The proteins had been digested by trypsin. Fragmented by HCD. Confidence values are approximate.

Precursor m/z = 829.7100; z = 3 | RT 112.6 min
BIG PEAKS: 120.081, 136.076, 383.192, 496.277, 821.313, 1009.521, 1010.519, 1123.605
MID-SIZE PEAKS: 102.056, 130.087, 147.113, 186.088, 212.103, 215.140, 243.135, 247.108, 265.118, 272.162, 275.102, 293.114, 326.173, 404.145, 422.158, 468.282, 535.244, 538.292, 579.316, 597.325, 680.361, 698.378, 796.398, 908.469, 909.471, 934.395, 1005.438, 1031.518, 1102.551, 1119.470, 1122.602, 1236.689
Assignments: 147.113: y1, 821.313: y7, 934.395: y8, 1005.438: y9, 1119.470: y10, 130.087: y1-NH3, 102.056: imm(E), 120.081: imm(F), 136.076: imm(Y)
Likeliest peptide: AANQTASSIVDFYNAIGDDEEEK (60%)
Probably mixed in: EYELLTLQEDYIK (2+, m/z 828.92): 293.114: b2, 422.158: b3, 908.469: y7, 1009.521: y8, 1122.602: y9